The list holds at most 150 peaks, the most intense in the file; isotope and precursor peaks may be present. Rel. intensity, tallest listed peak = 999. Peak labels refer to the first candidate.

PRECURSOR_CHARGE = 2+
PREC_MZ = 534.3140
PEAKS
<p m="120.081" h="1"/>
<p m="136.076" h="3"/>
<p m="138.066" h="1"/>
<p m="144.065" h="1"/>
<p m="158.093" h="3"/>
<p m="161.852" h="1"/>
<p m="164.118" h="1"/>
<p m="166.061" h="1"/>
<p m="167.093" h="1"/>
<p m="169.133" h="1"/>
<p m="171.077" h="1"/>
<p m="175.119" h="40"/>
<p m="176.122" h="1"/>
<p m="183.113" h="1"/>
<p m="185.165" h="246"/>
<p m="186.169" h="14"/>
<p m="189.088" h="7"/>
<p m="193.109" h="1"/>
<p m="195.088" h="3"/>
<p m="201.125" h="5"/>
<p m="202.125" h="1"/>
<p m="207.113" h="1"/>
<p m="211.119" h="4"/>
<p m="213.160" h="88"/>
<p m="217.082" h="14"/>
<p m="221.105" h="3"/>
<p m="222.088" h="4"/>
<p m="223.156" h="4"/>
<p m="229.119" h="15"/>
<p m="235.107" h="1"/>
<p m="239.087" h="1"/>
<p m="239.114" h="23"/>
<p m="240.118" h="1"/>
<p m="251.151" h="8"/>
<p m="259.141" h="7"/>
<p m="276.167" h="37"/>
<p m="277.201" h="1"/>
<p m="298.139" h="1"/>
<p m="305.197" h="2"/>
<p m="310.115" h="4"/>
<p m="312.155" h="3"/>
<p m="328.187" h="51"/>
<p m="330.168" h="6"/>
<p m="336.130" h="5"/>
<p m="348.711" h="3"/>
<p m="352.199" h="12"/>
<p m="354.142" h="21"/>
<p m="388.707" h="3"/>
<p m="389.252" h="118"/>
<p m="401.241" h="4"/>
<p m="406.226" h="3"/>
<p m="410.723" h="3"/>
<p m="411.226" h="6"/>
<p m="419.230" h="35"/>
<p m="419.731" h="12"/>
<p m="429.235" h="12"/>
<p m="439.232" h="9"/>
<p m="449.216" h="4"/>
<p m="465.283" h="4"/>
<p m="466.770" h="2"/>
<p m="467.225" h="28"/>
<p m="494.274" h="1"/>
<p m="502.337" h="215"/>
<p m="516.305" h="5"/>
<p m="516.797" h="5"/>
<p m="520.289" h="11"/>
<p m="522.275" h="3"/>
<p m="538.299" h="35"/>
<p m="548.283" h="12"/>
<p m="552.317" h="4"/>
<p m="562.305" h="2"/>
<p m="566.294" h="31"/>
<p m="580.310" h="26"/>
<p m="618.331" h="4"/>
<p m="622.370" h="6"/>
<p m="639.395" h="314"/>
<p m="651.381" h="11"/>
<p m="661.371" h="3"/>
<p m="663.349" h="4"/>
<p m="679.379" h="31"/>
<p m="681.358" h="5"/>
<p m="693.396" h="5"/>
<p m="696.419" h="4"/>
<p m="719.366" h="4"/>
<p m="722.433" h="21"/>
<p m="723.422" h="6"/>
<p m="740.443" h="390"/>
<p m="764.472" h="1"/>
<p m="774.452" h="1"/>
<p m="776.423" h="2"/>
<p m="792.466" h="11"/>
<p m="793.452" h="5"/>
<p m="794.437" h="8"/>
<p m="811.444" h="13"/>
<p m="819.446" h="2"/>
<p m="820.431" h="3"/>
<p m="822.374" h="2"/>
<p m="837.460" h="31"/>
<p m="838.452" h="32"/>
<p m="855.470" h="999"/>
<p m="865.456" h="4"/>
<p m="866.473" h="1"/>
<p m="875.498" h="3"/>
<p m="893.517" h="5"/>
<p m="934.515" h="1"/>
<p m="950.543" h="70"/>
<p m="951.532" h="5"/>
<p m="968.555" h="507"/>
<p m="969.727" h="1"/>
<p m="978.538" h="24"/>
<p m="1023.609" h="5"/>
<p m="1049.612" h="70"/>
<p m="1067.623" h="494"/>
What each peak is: 158.093 y1-NH3, 175.119 y1, 176.122 y1 iso1, 185.165 a2, 186.169 a2 iso1, 189.088 int. DT-CO, 201.125 int. LD-CO, 211.119 int. TH-CO, 213.160 b2, 217.082 int. DT, 221.105 int. TH-H2O, 223.156 int. HL-CO, 229.119 int. LD, 239.114 int. TH, 240.118 int. TH iso1, 251.151 int. HL, 259.141 y2-NH3, 276.167 y2, 312.155 int. LDT-H2O, 328.187 b3, 330.168 int. LDT, 336.130 int. DTH-H2O, 352.199 int. THL, 354.142 int. DTH, 389.252 y3, 401.241 a4, 411.226 b4-H2O, 419.230 y7-H2O++, 419.731 y7-H2O++ iso1, 429.235 b4, 465.283 int. THLL, 467.225 int. LDTH, 502.337 y4, 538.299 a5, 548.283 b5-H2O, 566.294 b5, 622.370 y5-NH3, 639.395 y5, 651.381 a6, 661.371 b6-H2O, 679.379 b6, 722.433 y6-H2O, 723.422 y6-NH3, 740.443 y6, 764.472 a7, 774.452 b7-H2O, 792.466 b7, 837.460 y7-H2O, 838.452 y7-NH3, 855.470 y7, 875.498 b8-H2O, 893.517 b8, 950.543 y8-H2O, 951.532 y8-NH3, 968.555 y8, 1067.623 p
Peptide call: VLDTHLLTR (99%)
Precursor mass error: -0.0 ppm; Intensity explained: 93%; Backbone bonds with an ion: 8 of 8; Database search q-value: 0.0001; Source protein: Elongation factor 1-gamma (LOC113496222, A0A7E5VSE4); Position in protein: 139-147; Species: Trichoplusia ni; Order not shown by the fragments: none

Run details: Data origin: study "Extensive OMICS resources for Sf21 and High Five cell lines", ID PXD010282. Species listed for the study: Spodoptera frugiperda and Trichoplusia ni. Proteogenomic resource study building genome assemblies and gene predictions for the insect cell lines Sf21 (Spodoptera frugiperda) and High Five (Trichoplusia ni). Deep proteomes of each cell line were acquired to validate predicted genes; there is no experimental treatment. The enzyme used for digestion was trypsin. Processing: isotope clusters collapsed and converted to charge 1; other peaks left as measured.